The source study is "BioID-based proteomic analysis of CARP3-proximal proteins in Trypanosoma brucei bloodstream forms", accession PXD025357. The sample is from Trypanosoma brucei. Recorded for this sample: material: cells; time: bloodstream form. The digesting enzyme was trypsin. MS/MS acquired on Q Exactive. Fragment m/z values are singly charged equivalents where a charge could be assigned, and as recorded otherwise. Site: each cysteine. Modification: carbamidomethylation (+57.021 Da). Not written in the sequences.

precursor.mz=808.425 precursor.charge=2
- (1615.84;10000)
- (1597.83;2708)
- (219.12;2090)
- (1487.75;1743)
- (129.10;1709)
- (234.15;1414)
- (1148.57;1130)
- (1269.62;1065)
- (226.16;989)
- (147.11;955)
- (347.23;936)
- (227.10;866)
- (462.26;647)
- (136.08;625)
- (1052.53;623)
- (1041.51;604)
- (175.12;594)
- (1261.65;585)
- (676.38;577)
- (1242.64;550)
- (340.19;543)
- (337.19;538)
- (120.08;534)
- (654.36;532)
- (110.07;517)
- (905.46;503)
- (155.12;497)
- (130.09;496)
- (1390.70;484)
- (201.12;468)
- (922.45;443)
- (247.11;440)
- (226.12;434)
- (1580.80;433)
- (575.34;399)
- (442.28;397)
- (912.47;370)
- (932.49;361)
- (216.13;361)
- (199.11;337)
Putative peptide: KPELSEVEEIDLSK
Certainty: secure, 99%
Mods: none | Backbone bonds with an ion: 11 of 13 | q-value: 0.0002 | Source protein: Protein kinase A regulatory subunit (Tb11.02.2210, Q385V6) | Measured neutral mass: 1614.835 Da | Order not fixed by the main ion series: S5-E6, V7-E8
Annotation: {"129.10": "y1-H2O", "130.09": "y1-NH3", "147.11": "y1", "216.13": "y2-H2O", "226.16": "b2", "234.15": "y2", "337.19": "b3-H2O", "340.19": "int PEL", "347.23": "y3", "462.26": "y4", "575.34": "y5", "912.47": "b8", "932.49": "y8", "1041.51": "b9", "1148.57": "y10", "1261.65": "y11", "1269.62": "b11", "1390.70": "y12", "1487.75": "y13", "1615.84": "p"}